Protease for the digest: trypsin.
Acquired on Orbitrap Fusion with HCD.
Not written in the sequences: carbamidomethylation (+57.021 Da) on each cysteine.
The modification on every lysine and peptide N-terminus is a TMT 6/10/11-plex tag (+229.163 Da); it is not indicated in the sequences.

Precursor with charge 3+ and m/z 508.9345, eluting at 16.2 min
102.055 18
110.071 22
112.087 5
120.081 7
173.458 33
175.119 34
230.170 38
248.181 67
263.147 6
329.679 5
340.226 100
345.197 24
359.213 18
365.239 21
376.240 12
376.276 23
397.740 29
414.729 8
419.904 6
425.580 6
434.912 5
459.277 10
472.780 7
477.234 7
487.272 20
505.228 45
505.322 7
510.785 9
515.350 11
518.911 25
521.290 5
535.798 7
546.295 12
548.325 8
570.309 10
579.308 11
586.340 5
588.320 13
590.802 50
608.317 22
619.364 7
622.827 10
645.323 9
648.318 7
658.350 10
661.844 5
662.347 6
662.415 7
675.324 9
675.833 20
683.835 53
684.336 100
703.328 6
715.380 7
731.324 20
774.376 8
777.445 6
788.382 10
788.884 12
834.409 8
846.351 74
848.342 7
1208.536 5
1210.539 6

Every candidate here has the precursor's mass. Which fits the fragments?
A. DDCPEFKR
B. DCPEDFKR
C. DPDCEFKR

Choice B (DCPEDFKR). In terms of matched b and y ions, the counts are 6 for A, 9 for B and 6 for C.

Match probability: 0.99
Fragment annotation:
102.06 → immonium E
112.09 → immonium R-NH3
120.08 → immonium F
175.12 → y1
230.17 → tag ion
340.23 → y3^2
345.20 → b1
397.74 → y4^2
477.23 → a2
505.23 → b2
510.79 → y6^2
515.35 → y2-NH3
590.80 → y7^2
662.42 → y3-NH3
703.33 → a4
731.32 → b4
777.45 → y4-NH3
846.35 → b5